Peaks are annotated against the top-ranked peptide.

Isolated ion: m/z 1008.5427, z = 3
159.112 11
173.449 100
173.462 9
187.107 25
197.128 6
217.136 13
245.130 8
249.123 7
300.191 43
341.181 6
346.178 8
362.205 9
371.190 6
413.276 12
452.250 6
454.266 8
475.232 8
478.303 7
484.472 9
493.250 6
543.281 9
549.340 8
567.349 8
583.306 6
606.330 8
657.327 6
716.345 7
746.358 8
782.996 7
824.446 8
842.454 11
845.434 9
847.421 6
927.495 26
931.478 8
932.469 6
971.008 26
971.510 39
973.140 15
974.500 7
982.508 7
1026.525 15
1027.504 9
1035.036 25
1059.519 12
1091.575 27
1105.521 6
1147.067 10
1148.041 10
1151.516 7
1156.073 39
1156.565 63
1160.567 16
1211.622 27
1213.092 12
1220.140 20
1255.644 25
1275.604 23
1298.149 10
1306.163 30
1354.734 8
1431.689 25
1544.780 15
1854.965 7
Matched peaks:
452.250	y4
746.358	y6
931.478	y8
1059.519	y10
1275.604	y12
1431.689	y14
716.345	y14++
1544.780	y15
927.495	y18++
971.008	y19++
1035.036	y20++
1091.575	y21++
1220.140	y23++
1255.644	y24++
1306.163	y25++
187.107	b2
300.191	b3
413.276	b4
842.454	b8
493.250	y9-NH3++
1026.525	y20-NH3++
1211.622	y23-NH3++
567.349	b6-H2O
824.446	b8-H2O
159.112	a2
197.128	internal PV
371.190	internal QEL
971.510	y19++ M+1
Peptide matches:
#1 SVLLTAQELQSPVILGVSEGAGKYMTGFK, probability 99%
Mods: none
Elemental formula: C136H223N33O42S
Theoretical neutral mass: 3022.6049 Da
Precursor error: +0.4 ppm
Intensity explained: 51%
Bond coverage: 16 of 28
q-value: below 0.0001
From protein: Fructose-1,6-bisphosphate aldolase, class II (fba, C0CU23)
Protein positions: 32-60
Precursor neutral mass: 3022.606 Da
Order not shown by the fragments: S1-V2, Q7-E8, P12-I14, G16-V17, S18-E19, G20-A21, G22-K23, Y24-M25, T26-K29

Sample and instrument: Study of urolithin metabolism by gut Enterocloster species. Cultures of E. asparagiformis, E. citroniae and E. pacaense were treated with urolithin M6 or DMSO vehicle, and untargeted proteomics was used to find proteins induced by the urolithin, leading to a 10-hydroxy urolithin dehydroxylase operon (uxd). The sample: material: cell lysate; treatment: vehicle (DMSO); time: 4 h. The proteins had been digested by trypsin. Data were collected on Orbitrap Fusion.